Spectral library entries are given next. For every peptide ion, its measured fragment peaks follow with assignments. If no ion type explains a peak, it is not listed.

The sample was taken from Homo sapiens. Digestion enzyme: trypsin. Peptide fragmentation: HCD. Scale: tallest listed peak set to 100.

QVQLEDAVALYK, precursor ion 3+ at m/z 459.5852
101.07,19 [a(1)]
102.06,33 [immonium E]
129.10,45 [y(1)-H2O]
130.09,28 [y(1)-NH3]
136.08,50 [immonium Y]
143.12,15 [int. AV-CO]
147.11,56 [y(1)]
157.13,12 [int. AL-CO]
171.11,15 [int. AV]
185.13,10 [int. AL]
200.14,10 [a(2)]
211.11,12 [b(2)-NH3]
227.07,5 [int. ED-H2O]
228.13,16 [b(2)]
242.15,13 [int. QL]
245.08,14 [int. ED]
286.14,10 [int. DAV]
292.16,9 [y(2)-H2O]
310.18,62 [y(2)]
338.18,16 [b(3)-H2O]
339.16,33 [b(3)-NH3]
356.19,34 [b(3)]
357.18,13 [int. DAVA]
358.16,4 [int. LED]
371.19,5 [int. QLE]
423.26,26 [y(3)]
451.26,15 [b(4)-H2O]
452.25,16 [b(4)-NH3]
469.28,19 [b(4)]
486.22,5 [int. QLED]
494.30,100 [y(4)]
593.37,35 [y(5)]
664.40,10 [y(6)]
695.33,14 [b(6)-H2O]
713.34,14 [b(6)]
779.43,24 [y(7)]
784.38,12 [b(7)]
Reliability: 0.99

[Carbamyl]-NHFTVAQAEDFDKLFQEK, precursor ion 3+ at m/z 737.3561
101.07,49 [immonium Q]
102.06,23 [immonium E]
110.07,87 [immonium H]
120.08,75 [immonium F]
129.10,90 [y(1)-H2O]
130.09,33 [y(1)-NH3]
147.11,58 [y(1)]
173.13,26 [int. TV-CO]
200.10,37 [int. AQ]
201.09,12 [int. AE]
201.12,23 [int. TV]
244.13,13 [int. DK]
258.14,40 [y(2)-H2O]
267.12,12 [a(2)]
276.16,29 [y(2)]
278.09,31 [b(2)-NH3]
285.13,14 [int. HF]
295.11,100 [b(2)]
357.17,15 [b(6) 2+]
386.20,16 [y(3)-H2O]
387.19,19 [y(3)-NH3]
404.21,18 [y(3)]
425.16,14 [b(3)-NH3]
442.18,34 [b(3)]
525.22,20 [b(4)-H2O]
526.21,15 [b(4)-NH3]
527.78,14 [y(8) 2+]
543.23,33 [b(4)]
551.28,46 [y(4)]
585.29,12 [y(9) 2+]
624.29,38 [b(5)-H2O]
642.30,35 [b(5)]
664.36,37 [y(5)]
685.34,20 [y(11) 2+]
696.31,16 [b(6)-NH3]
713.34,39 [b(6)]
740.86,12 [y(12)-NH3 2+]
784.88,19 [y(13) 2+]
792.46,29 [y(6)]
841.39,17 [b(7)]
884.95,17 [y(15) 2+]
907.49,26 [y(7)]
1054.55,26 [y(8)]
1169.58,31 [y(9)]
1298.63,20 [y(10)]
1369.66,31 [y(11)]
Reliability: 0.99

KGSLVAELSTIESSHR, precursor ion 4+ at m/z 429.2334
173.09,14 [int. AE-CO]
175.12,27 [y(1)]
186.12,10 [b(2)]
187.14,22 [int. TI-CO]
189.09,8 [int. ST]
197.13,13 [int. TI-H2O]
201.09,24 [int. AE]
215.14,33 [int. TI]
243.13,17 [int. EL]
299.14,9 [y(5)-H2O 2+]
312.18,8 [y(2)]
358.25,8 [a(4)]
364.69,12 [y(6) 2+]
368.23,10 [b(4)-H2O]
386.24,48 [b(4)]
399.21,15 [y(3)]
406.21,11 [y(7)-H2O 2+]
415.21,8 [y(7) 2+]
458.73,17 [y(8) 2+]
467.30,11 [b(5)-H2O]
485.31,38 [b(5)]
486.24,71 [y(4)]
515.27,9 [y(9) 2+]
556.34,25 [b(6)]
597.27,16 [y(5)-H2O]
615.28,100 [y(5)]
685.39,25 [b(7)]
728.37,45 [y(6)]
829.41,15 [y(7)]
916.45,17 [y(8)]
Reliability: 0.99